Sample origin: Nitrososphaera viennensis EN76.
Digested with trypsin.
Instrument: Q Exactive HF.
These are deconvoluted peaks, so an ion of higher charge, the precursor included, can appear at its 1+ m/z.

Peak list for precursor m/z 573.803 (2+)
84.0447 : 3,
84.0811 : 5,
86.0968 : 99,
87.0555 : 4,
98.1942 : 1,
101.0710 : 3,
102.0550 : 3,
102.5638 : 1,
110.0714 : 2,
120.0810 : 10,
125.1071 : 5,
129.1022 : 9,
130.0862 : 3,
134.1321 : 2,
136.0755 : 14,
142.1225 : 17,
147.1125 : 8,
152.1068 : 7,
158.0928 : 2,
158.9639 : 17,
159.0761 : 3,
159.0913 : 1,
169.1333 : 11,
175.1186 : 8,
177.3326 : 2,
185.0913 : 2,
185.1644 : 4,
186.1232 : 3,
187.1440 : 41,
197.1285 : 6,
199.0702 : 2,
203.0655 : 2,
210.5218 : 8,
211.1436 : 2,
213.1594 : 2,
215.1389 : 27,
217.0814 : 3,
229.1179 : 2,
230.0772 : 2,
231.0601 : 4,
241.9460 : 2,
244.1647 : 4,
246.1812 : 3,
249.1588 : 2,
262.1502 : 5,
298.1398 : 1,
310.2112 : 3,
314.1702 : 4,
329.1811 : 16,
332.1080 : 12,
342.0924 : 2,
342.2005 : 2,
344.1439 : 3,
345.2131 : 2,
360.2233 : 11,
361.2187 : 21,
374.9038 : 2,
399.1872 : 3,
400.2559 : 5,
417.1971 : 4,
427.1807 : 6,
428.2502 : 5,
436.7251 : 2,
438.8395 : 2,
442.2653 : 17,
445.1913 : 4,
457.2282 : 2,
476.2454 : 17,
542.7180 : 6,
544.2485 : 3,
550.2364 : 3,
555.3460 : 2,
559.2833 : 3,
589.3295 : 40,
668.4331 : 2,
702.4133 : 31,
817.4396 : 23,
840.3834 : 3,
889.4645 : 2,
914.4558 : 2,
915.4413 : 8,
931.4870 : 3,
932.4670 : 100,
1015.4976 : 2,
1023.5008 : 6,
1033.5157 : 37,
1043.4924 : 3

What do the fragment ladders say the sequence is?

Since the precursor at m/z 573.803 has charge 2+, its neutral mass is 1145.591 Da.

y fragments, read from the C-terminus, starting with one water and one proton (19.018):
y1 175.1186: +156.1008 = R
y2 262.1502: +87.0316 = S
y3 361.2187: +99.0685 = V
y4 476.2454: +115.0267 = D
y5 589.3295: +113.0841 = L/I
y6 702.4133: +113.0838 = L/I
y7 817.4396: +115.0263 = D
y8 932.4670: +115.0274 = perhaps D
y9 1033.5157: +101.0487 = T
Last y ion to whole peptide (MH+): 113.08 = L/I

Here is the b series, read from the N-terminus and starting from a proton (1.007):
b2 215.1389: +214.1316 = a gap that fits L/I + T (order open)
b4 445.1913: +230.0524 = perhaps D + D

Reading, N- to C-terminus: LT[gap 115.0274]DLLDVSR (unresolved stretches are given as masses). Each L may be isoleucine.

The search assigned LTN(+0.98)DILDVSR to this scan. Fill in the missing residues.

N(+0.98) weighs 115.027, for the gap of 115.0274.
Its calculated mass is 1145.593 Da, and the precursor gives 1145.591.

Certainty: high, 99%
Ion assignments: 86.0968 is imm(L/I), 158.0928 is y1-NH3, 175.1186 is y1, 187.1440 is a2, 197.1285 is b2-H2O, 199.0702 is TN(+0.98)-H2O internal, 203.0655 is N(+0.98)D-CO internal, 215.1389 is b2, 217.0814 is TN(+0.98) internal, 229.1179 is DI internal, 231.0601 is N(+0.98)D internal, 262.1502 is y2, 332.1080 is TN(+0.98)D internal, 342.2005 is DIL internal, 344.1439 is N(+0.98)DI internal, 361.2187 is y3, 417.1971 is a4, 427.1807 is b4-H2O, 445.1913 is b4, 457.2282 is N(+0.98)DIL internal, 476.2454 is y4, 589.3295 is y5, 702.4133 is y6, 817.4396 is y7, 914.4558 is y8-H2O, 915.4413 is y8-NH3, 932.4670 is y8, 1015.4976 is y9-H2O, 1033.5157 is y9